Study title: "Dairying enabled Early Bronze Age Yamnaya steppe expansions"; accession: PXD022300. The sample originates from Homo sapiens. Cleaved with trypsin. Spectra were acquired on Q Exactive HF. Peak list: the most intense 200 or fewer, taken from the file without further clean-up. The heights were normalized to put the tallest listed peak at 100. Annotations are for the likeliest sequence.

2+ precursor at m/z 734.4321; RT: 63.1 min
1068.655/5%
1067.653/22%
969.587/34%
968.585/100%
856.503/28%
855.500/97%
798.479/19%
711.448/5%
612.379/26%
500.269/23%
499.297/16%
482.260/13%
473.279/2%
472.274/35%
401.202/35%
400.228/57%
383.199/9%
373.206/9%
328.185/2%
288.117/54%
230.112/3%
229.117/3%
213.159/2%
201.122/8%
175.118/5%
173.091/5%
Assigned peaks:
| m/z | ion |
|---|---|
| 175.118 | y_1 |
| 400.228 | y_3 |
| 499.297 | y_4 |
| 612.379 | b_6 |
| 383.199 | y_3-NH3 |
Top candidate: VSLPKSPKMVQPR selected as M+1 (65%)